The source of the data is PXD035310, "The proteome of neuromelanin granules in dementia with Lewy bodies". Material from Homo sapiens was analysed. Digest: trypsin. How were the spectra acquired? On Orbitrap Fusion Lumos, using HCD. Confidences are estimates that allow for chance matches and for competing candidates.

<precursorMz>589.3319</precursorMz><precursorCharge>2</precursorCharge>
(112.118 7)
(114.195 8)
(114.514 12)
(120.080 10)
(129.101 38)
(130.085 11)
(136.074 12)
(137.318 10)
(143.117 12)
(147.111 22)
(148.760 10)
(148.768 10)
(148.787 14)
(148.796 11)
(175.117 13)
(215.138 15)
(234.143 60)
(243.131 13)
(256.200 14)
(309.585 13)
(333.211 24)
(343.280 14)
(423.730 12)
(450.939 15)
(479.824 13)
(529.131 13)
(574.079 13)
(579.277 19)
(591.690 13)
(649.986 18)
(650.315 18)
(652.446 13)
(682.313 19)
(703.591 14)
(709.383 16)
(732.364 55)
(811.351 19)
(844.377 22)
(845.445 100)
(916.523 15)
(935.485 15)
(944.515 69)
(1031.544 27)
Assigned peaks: 147.111 y(1), 234.143 y(2), 333.211 y(3), 732.364 b(5), 845.445 b(6), 944.515 b(7), 1031.544 b(8), 129.101 y(1)-H2O, 130.085 y(1)-NH3, 215.138 y(4)-NH3 2+, 916.523 a(7), 243.131 int EL, 120.080 F immonium
Proposed sequence: (+57.02)-REELFIVSK (confidence 40%); alternatively RE(+57.02)ELFIVSK (confidence 10%); alternatively REE(+57.02)LFIVSK (confidence 10%)
The site of the modification is ambiguous.